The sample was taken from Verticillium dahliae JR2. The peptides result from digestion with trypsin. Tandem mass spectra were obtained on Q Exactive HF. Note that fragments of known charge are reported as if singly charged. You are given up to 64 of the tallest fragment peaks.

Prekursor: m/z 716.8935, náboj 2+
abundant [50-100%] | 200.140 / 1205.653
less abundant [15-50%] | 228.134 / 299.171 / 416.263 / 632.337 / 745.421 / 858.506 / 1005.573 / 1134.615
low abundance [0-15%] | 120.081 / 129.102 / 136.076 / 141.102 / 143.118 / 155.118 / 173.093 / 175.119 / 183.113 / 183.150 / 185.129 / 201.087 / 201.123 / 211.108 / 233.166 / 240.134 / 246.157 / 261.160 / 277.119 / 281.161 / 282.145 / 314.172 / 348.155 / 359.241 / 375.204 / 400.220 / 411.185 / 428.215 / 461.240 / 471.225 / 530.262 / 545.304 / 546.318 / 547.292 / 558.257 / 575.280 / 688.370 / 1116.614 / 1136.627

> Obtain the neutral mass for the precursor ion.
It comes to 1431.772 Da, via (m/z − 1.00728) × 2.

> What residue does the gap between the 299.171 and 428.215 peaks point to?
The match is glutamate (E): gap 129.044, residue mass 129.043.

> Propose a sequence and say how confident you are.
NIAEFLLSEGLAR
Assignment confidence: confident, 99%
Not ruled out: nothing close

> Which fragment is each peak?
175.12 -> y1; 246.16 -> y2; 359.24 -> y3; 416.26 -> y4; 545.30 -> y5; 632.34 -> y6; 745.42 -> y7; 858.51 -> y8; 1005.57 -> y9; 1134.62 -> y10; 1205.65 -> y11; 228.13 -> b2; 299.17 -> b3; 428.22 -> b4; 575.28 -> b5; 688.37 -> b6; 1116.61 -> y10-H2O; 211.11 -> b2-NH3; 281.16 -> b3-H2O; 282.15 -> b3-NH3; 411.19 -> b4-NH3; 558.26 -> b5-NH3; 200.14 -> a2; 400.22 -> a4; 547.29 -> a5; 173.09 -> internal AE-CO; 183.11 -> internal LS-H2O; 185.13 -> internal IA; 201.09 -> internal AE; 201.12 -> internal LS; 233.17 -> internal FL-CO; 261.16 -> internal FL; 277.12 -> internal EF; 314.17 -> internal IAE; 348.16 -> internal AEF; 461.24 -> internal IAEF; 120.08 -> F immonium